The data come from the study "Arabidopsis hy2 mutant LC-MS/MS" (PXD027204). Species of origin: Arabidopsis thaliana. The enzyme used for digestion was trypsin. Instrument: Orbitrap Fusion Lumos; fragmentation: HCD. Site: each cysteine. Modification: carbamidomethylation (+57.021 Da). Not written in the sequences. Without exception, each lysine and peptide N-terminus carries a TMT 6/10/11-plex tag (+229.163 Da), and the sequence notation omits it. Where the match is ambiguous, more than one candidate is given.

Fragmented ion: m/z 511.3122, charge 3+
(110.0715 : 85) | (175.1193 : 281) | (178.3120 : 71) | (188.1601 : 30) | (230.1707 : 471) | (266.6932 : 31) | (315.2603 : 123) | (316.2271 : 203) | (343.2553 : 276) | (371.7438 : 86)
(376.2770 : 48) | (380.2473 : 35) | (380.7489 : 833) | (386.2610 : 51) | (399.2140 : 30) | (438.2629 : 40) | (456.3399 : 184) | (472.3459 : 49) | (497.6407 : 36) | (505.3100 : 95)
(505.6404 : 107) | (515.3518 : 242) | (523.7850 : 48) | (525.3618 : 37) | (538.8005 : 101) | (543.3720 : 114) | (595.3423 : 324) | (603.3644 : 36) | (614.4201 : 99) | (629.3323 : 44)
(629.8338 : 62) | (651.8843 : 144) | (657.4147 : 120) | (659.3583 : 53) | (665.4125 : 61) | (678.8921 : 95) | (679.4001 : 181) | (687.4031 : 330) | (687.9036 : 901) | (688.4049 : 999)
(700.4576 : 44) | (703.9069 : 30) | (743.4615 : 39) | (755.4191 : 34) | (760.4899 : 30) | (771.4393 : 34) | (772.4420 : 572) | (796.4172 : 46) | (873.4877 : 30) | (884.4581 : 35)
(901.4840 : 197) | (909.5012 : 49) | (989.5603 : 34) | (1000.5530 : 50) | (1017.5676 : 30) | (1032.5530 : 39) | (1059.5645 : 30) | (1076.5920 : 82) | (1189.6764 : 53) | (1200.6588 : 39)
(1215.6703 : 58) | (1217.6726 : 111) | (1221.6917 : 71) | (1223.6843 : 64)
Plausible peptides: {"ILSNDEVKR": "99%"}
Formula: C61[13C]8H120N16[15N]2O20
Theoretical neutral mass: 1530.9135 Da
Precursor mass error: +0.8 ppm
Matched intensity: 55%
Bond coverage: 8 of 8
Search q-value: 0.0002
Neutral mass: 1530.915 Da
Peak identities: y1 175.1193, cleaved tag 230.1707, y2 2+ 266.6932, a1 315.2603, y3 2+ 316.2271, b1 343.2553, y4-H2O 2+ 371.7438, y4 2+ 380.7489, y5 2+ 438.2629, b2 456.3399, precursor-H2O 3+ 505.3100, precursor-NH3 3+ 505.6404, y2-NH3 515.3518, b3-H2O 525.3618, y7 2+ 538.8005, b3 543.3720, y8 2+ 595.3423, y3-NH3 614.4201, b4 657.4147, y4-NH3 743.4615, b5-NH3 755.4191, y4 760.4899, b5 772.4420, a6 873.4877, b6-NH3 884.4581, b6 901.4840, y6 989.5603, b7 1000.5530, y7-NH3 1059.5645, y7 1076.5920, y8 1189.6764